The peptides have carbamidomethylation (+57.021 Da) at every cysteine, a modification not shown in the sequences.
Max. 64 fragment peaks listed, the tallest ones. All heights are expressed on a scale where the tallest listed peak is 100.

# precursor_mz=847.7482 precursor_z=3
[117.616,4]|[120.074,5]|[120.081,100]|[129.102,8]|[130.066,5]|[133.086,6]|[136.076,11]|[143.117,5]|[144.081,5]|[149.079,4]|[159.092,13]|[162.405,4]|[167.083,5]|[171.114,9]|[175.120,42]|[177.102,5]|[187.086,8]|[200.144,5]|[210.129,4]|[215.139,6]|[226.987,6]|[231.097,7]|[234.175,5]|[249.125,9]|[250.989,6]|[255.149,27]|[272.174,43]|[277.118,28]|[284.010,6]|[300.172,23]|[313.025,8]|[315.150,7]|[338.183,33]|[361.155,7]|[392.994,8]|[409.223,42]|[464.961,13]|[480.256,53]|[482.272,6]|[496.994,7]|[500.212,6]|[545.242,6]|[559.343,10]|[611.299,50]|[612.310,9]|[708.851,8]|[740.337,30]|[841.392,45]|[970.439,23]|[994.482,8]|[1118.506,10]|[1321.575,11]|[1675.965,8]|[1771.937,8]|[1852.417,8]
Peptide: WILSFMQ(+0.98)SLIGFFETEMAAYR (prob. 50%) / WILSFMQSLIGFFETEMAAYR with an M+1 precursor (prob. 45%)
The 1 Da shift has two readings: isotope or deamidation.
From protein: Isoleucine--tRNA ligase, cytoplasmic (IARS1, P41252)
Observed mass: 2540.223 Da
Peak assignments, taking the likeliest candidate:
[117.616,4] = n/a|[120.074,5] = n/a|[120.081,100] = F immonium|[129.102,8] = n/a|[130.066,5] = n/a|[133.086,6] = n/a|[136.076,11] = Y immonium|[143.117,5] = internal IG-CO|[144.081,5] = n/a|[149.079,4] = n/a|[159.092,13] = W immonium|[162.405,4] = n/a|[167.083,5] = n/a|[171.114,9] = internal IG|[175.120,42] = y1|[177.102,5] = n/a|[187.086,8] = n/a|[200.144,5] = n/a|[210.129,4] = n/a|[215.139,6] = n/a|[226.987,6] = n/a|[231.097,7] = internal ET|[234.175,5] = n/a|[249.125,9] = internal FE-CO|[250.989,6] = n/a|[255.149,27] = n/a|[272.174,43] = a2|[277.118,28] = internal FE|[284.010,6] = n/a|[300.172,23] = b2|[313.025,8] = n/a|[315.150,7] = n/a|[338.183,33] = y2|[361.155,7] = n/a|[392.994,8] = n/a|[409.223,42] = y3|[464.961,13] = n/a|[480.256,53] = y4|[482.272,6] = b4-H2O|[496.994,7] = n/a|[500.212,6] = n/a|[545.242,6] = n/a|[559.343,10] = n/a|[611.299,50] = y5|[612.310,9] = n/a|[708.851,8] = n/a|[740.337,30] = y6|[841.392,45] = y7|[970.439,23] = y8|[994.482,8] = b8|[1118.506,10] = n/a|[1321.575,11] = y11|[1675.965,8] = n/a|[1771.937,8] = n/a|[1852.417,8] = n/a

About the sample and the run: The sample under study is from Homo sapiens. The protease used was trypsin. Method used for fragmentation: HCD.